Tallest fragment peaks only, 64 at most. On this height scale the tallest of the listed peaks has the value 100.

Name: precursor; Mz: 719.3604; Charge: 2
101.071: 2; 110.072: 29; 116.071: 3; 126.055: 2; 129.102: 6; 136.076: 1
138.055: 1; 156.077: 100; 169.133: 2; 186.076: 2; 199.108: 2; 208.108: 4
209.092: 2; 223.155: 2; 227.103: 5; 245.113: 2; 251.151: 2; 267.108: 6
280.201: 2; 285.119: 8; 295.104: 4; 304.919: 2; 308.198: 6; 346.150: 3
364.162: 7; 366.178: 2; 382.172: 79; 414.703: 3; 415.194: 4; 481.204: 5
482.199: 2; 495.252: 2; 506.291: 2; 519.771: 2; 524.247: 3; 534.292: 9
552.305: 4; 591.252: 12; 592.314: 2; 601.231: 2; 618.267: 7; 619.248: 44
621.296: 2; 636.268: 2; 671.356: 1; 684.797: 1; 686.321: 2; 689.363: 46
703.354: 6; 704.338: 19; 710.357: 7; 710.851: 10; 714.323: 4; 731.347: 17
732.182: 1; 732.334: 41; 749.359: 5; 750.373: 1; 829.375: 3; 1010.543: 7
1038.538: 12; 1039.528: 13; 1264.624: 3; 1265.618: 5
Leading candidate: QPTGDHIPPIPEH, almost certain
Elemental formula: C64H96N18O20; Explained intensity: 83%; Bonds covered: 7 of 12; Measured neutral mass: 1436.706 Da; Stretches of unproven order: Q1-H6
Peak identities: 156.077 -> y1; 382.172 -> y3; 689.363 -> y6; 619.248 -> b6-NH3; 732.334 -> b7-NH3; 110.072 -> Imm-H; 731.347 -> b7-H2O; 1039.528 -> b10-NH3; 1038.538 -> b10-H2O; 710.851 -> precursor-NH3^2; 534.292 -> PPIPE internal; 285.119 -> y2; 618.267 -> b6-H2O; 364.162 -> y3-H2O; 710.357 -> precursor-H2O^2; 267.108 -> y2-H2O; 308.198 -> IPP internal; 749.359 -> b7; 1265.618 -> b12-NH3; 481.204 -> b5-H2O; 227.103 -> PE internal; 208.108 -> b2-H2O; 415.194 -> b8-NH3^2; 1264.624 -> b12-H2O; 414.703 -> b8-H2O^2; 621.296 -> PTGDHI internal; 199.108 -> PT internal; 519.771 -> b10-H2O^2; 209.092 -> b2-NH3; 223.155 -> HI-CO internal; 592.314 -> y5; 495.252 -> y4; 251.151 -> HI internal; 101.071 -> a1; 636.268 -> b6; 366.178 -> b4-H2O; 671.356 -> y6-H2O

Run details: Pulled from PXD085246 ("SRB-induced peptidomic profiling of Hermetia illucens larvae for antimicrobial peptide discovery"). Taxon: Hermetia illucens. Sample details: material: whole larvae; time: fifth-instar larvae, 24 h after challenge; treatment: untreated control; extract: 8 M urea lysate, ultrafiltration filtrate (peptides). No digest: the peptides were measured without adding a protease. Fragmentation by HCD; spectra measured on Q Exactive HF-X.